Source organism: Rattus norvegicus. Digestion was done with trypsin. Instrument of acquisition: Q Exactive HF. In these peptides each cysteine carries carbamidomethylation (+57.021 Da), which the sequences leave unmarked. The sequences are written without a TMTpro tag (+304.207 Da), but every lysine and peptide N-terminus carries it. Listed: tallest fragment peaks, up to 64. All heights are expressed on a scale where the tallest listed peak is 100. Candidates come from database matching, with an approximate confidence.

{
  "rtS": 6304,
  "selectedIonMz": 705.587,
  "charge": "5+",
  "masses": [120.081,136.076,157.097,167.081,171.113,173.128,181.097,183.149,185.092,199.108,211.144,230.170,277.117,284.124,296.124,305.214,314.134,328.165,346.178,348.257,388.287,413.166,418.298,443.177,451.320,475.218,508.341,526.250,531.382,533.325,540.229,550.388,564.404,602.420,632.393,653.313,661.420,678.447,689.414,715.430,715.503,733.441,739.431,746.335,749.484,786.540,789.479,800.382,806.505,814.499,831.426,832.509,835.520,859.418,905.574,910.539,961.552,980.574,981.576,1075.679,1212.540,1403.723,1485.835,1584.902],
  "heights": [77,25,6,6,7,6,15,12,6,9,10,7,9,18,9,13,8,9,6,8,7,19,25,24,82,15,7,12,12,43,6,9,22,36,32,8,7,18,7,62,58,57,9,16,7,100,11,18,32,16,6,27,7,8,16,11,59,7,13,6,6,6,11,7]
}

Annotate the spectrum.
* 451.320 = y1
* 120.081 = F immonium
* 715.430 = b4-H2O
* 961.552 = b6
* 733.441 = b4
* 533.325 = b2
* 806.505 = y5
* 632.393 = b3
* 832.509 = b5
* 418.298 = b1
* 136.076 = Y immonium
* 443.177 = EPSE internal
* 564.404 = y2
* 413.166 = PADE internal
* 678.447 = y3
* 284.124 = PAD internal
* 905.574 = y6
* 814.499 = b5-H2O
* 305.214 = whole tag
* 183.149 = PL-CO internal
* 526.250 = PADEL internal
* 789.479 = y5-NH3
* 211.144 = PL internal
* 296.124 = EPS-H2O internal
* 653.313 = PSEEPL internal
* 314.134 = EPS internal
* 171.113 = GI internal
* 661.420 = y3-NH3
* 749.484 = y4
* 1403.723 = b10
* 157.097 = VG internal
* 1075.679 = y8
* 167.081 = PS-H2O internal
* 185.092 = PS internal
* 540.229 = PSEEP internal

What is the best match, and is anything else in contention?
LDVTVEPSEEPLFPADELYGIVGANLK
Posterior probability: 99%
Other contenders: none

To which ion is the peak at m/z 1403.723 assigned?
mz=1403.723; ion=b10; description=the first 10 residues (LDVTVEPSEE), charge 1+

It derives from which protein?
Methylcrotonoyl-CoA carboxylase beta chain, mitochondrial (Mccc2, Q5XIT9), residues 300 to 326 (shared; other genes: 1).

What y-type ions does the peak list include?
y1, y2, y3, y4, y5, y6 and y8.

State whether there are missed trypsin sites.
No missed sites.